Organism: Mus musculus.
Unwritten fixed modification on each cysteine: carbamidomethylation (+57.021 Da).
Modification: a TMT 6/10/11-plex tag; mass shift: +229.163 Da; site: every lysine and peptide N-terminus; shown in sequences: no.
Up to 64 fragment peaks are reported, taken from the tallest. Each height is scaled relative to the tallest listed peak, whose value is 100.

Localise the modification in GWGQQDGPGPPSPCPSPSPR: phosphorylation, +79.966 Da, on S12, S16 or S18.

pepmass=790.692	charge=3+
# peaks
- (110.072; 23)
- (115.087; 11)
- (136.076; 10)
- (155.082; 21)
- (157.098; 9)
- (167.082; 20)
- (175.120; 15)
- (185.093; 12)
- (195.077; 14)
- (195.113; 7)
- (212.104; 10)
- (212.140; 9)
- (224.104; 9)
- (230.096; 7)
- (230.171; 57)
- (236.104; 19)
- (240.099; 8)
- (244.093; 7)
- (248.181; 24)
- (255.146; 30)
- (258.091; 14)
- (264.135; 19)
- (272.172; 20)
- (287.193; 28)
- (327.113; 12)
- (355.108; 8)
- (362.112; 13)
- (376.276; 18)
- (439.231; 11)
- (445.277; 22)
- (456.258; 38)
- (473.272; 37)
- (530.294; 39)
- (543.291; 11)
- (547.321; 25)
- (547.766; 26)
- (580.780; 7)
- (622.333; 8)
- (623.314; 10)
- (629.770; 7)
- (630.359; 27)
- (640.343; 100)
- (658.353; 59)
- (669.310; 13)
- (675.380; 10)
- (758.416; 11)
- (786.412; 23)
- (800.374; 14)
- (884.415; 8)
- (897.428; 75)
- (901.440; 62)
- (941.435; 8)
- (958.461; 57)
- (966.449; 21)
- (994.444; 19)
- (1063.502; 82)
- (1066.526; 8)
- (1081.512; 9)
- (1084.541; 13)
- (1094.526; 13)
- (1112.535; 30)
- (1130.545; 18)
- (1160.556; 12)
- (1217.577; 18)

Supporting ion data: y5 at 543.291, y7 at 800.374 and y8 at 897.428. Fit: S12, not S16. Fits S12, not S18: y4 at 456.258, y7 at 800.374 and y8 at 897.428. GWGQQDGPGPPS(ph)PCPSPSPR, modified at S12.

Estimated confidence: 0.99
Fragment annotation: 175.12 (y1) | 272.17 (y2) | 456.26 (y4) | 543.29 (y5) | 640.34 (y6) | 800.37 (y7) | 897.43 (y8) | 629.77 (y11++) | 287.19 (b1) | 473.27 (b2) | 530.29 (b3) | 658.35 (b4) | 786.41 (b5) | 901.44 (b6) | 958.46 (b7) | 1112.54 (b9) | 255.15 (y2-NH3) | 439.23 (y4-NH3) | 622.33 (y6-H2O) | 623.31 (y6-NH3) | 966.45 (y9-H3PO4) | 1063.50 (y10-H3PO4) | 1160.56 (y11-H3PO4) | 580.78 (y11-H3PO4++) | 1217.58 (y12-H3PO4) | 884.42 (b6-NH3) | 941.44 (b7-NH3) | 1094.53 (b9-H2O) | 445.28 (a2) | 630.36 (a4) | 758.42 (a5) | 1084.54 (a9) | 155.08 (GP internal) | 157.10 (PS-CO internal) | 167.08 (PS-H2O internal) | 185.09 (PS internal) | 195.11 (PP internal) | 212.10 (GPG internal) | 230.10 (PC-CO internal) | 244.09 (QD internal) | 258.09 (PC internal) | 362.11 (PPS(ph) internal) | 230.17 (whole tag)